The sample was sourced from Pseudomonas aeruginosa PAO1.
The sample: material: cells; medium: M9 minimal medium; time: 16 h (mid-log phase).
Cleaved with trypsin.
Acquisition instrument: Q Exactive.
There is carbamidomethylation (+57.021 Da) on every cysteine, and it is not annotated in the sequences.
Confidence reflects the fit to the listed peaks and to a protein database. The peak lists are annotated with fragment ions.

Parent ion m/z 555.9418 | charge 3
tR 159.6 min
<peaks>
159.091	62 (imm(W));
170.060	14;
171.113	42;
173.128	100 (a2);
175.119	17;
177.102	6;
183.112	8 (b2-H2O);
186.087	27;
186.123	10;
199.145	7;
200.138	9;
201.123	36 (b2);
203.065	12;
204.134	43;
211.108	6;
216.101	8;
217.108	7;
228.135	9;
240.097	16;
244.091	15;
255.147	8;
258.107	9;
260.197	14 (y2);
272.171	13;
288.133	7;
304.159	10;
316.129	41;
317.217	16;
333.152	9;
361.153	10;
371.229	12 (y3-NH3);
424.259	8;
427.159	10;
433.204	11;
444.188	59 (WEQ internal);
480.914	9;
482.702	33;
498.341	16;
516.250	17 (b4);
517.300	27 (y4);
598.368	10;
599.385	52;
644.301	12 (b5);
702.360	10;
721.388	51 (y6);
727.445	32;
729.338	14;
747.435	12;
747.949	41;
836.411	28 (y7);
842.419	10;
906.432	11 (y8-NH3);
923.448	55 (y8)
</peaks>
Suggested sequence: TVWEQVSDGFEQIK, probability 99%
Theoretical neutral mass: 1664.8046 Da
Mass error: -0.6 ppm
Cleavages seen: 8 of 13
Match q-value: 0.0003
Taxon: Pseudomonas aeruginosa
Neutral mass: 1664.804 Da
Order not shown by the fragments: T1-V2, W3-E4, G9-F10, E11-Q12, I13-K14
Likely co-fragmented peptide: DQLKDEIVQTLLPR/3 at m/z 556.65, with 175.119: y1, 244.091: b2, 272.171: y2, 498.341: y4, 599.385: y5, 727.445: y6, 729.338: b6, 842.419: b7